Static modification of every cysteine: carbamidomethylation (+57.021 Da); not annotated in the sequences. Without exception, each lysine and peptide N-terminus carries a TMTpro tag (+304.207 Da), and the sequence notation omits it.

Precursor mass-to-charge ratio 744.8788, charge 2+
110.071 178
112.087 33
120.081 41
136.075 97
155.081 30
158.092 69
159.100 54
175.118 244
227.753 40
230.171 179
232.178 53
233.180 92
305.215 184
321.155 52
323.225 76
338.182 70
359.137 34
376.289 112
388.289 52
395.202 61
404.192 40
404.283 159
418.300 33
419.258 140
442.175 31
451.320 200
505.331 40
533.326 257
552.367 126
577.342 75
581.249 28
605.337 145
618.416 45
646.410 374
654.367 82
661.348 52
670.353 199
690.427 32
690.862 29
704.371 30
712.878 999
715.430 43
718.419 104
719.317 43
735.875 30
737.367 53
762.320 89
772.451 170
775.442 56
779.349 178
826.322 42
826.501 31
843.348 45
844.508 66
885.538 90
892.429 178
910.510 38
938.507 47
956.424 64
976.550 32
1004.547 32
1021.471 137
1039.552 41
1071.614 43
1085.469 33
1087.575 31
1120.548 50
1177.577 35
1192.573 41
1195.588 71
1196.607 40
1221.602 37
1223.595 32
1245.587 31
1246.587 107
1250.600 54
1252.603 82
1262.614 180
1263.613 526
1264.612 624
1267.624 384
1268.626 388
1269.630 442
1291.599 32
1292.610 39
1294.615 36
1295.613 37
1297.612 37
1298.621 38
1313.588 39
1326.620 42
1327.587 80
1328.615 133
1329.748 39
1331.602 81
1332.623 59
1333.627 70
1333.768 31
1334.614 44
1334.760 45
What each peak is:
175.118	y1 +R
338.182	y2 +Y
843.348	y6
956.424	y7 +L
1085.469	y8 +E
404.283	b1 +V
533.326	b2 +E
646.410	b3 +L
844.508	b5 +PT
1004.547	b6 +C
158.092	y1-NH3
321.155	y2-NH3
581.249	y4-CH4SO
779.349	y6-CH4SO
826.322	y6-NH3
892.429	y7-CH4SO
1021.471	y8-CH4SO
826.501	b5-H2O
1087.575	b7-CH4SO
376.289	a1
505.331	a2
618.416	a3
976.550	a6
712.878	prec-CH4SO++
735.875	prec-H2O++
112.087	R-NH3 immonium
136.075	Y immonium
305.215	cleaved tag
Assignment: VELPTCM[Oxidation]YR, 99%
Mods: oxidation on M7 | Chemical formula: C58[13C]7H106N14[15N]2O19S2 | Precursor error: -0.4 ppm | Explained intensity: 35% | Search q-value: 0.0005 | Source protein: Aminoacyl tRNA synthase complex-interacting multifunctional protein 2 (AIMP2, Q13155) | Protein positions: 18-26 | Protein's organism: Homo sapiens | Order not fixed by the main ion series: P4-T5
Probably co-isolated: NWLGYTK [z=2] - y1 451.320, y2 552.367, b2 605.337, y3 715.430, b3 718.419, y4 772.451, b4 775.442, y5 885.538, b5 938.507, b6 1039.552, y6 1071.614

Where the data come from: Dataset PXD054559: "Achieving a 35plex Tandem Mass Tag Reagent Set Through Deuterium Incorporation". Material from Homo sapiens was analysed. The sample was digested using trypsin. Fragmentation method: HCD.